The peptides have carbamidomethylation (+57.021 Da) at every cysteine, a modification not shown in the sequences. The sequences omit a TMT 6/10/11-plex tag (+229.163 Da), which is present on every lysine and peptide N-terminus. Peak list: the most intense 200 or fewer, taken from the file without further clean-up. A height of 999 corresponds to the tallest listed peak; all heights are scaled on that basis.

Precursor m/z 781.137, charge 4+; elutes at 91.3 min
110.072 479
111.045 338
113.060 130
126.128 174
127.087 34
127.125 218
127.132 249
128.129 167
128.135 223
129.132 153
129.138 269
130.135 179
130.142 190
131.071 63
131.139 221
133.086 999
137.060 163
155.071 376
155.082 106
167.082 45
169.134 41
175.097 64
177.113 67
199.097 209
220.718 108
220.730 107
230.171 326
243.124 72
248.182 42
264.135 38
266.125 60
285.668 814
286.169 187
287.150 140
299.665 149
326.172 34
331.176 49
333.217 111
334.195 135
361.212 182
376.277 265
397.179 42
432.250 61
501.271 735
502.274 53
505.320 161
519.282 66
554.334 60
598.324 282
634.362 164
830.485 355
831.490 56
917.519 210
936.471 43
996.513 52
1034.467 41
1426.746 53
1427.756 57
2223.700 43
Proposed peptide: MAS[Phospho]PPPSGPPSAAHTPFHQSPVEEK (confidence 85%)
Elemental formula: C130[13C]8H212N33[15N]2O43PS | Explained intensity: 54% | Backbone bonds with an ion: 9 of 24 | From protein: Microtubule-associated protein 1A (Map1a, Q9QYR6) | Location: 989-1013
Annotated peaks: 110.072: immonium H, 126.128: reporter ion, 127.125: reporter ion, 127.132: reporter ion, 128.129: reporter ion, 128.135: reporter ion, 129.132: reporter ion, 129.138: reporter ion, 130.135: reporter ion, 130.142: reporter ion, 131.139: reporter ion, 230.171: whole tag, 326.172: internal-PVE, 333.217: a1, 361.212: b1, 376.277: y1, 432.250: b2, 501.271: b3-H3PO4, 502.274: b3-H3PO4 M+1, 505.320: y2, 598.324: b4-H3PO4, 634.362: y3, 830.485: y5, 831.490: y5 M+1, 917.519: y6, 1034.467: b8, 1426.746: y10, 1427.756: y10 M+1

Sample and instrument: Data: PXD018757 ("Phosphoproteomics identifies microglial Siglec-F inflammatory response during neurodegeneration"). Species: Mus musculus. Recorded for this sample: method: TMT labelled, phosphopeptide enrichment, LC-MS/MS. The proteins underwent trypsin digestion. For these spectra the fragmentation method was HCD.